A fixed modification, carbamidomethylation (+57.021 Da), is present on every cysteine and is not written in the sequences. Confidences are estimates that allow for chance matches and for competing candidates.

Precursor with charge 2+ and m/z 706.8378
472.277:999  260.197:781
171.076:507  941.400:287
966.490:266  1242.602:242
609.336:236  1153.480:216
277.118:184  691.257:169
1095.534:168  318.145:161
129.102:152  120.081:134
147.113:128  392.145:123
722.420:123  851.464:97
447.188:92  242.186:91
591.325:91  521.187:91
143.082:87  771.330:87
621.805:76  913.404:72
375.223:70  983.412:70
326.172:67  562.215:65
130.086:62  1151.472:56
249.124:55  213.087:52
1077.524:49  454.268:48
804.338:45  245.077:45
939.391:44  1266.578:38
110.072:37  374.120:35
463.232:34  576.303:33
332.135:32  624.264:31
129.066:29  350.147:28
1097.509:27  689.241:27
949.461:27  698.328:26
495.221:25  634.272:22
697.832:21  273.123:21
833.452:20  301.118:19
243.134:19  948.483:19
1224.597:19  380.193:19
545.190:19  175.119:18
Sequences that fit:
  (ac)-QFEDELHPDLK (99%)
Modifications: acetylation on the N-terminus
Theoretical neutral mass: 1411.6620 Da
Error: -0.6 ppm
Matched intensity: 92%
Bond coverage: 10 of 10
Source protein: Peptidyl-prolyl cis-trans isomerase-like 1 (PPIL1, Q9Y3C6)
Location: 81-91
Fragment ions:
immonium H	110.072
immonium F	120.081
y1-H2O	129.102
y1-NH3	130.086
a1	143.082
y1	147.113
b1	171.076
PD internal	213.087
y2-H2O	242.186
EL internal	243.134
ED internal	245.077
FE-CO internal	249.124
y2	260.197
FE internal	277.118
b2-NH3	301.118
b2	318.145
PDL internal	326.172
HPD internal	350.147
EDE internal	374.120
y3	375.223
ELH internal	380.193
FED internal	392.145
b3	447.188
y4-H2O	454.268
LHPD internal	463.232
y4	472.277
DELH internal	495.221
FEDE internal	521.187
b4-NH3	545.190
b4	562.215
y5-H2O	591.325
y5	609.336
y10++	621.805
b5	691.257
precursor-H2O++	697.832
precursor-NH3++	698.328
y6	722.420
b6	804.338
y7-H2O	833.452
y7	851.464
a7	913.404
b7	941.400
y8-H2O	948.483
y8-NH3	949.461
y8	966.490
y9-H2O	1077.524
y9	1095.534
b9	1153.480
y10-H2O	1224.597
y10	1242.602

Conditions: Source organism: Homo sapiens. Digestion: trypsin. Method used for fragmentation: HCD.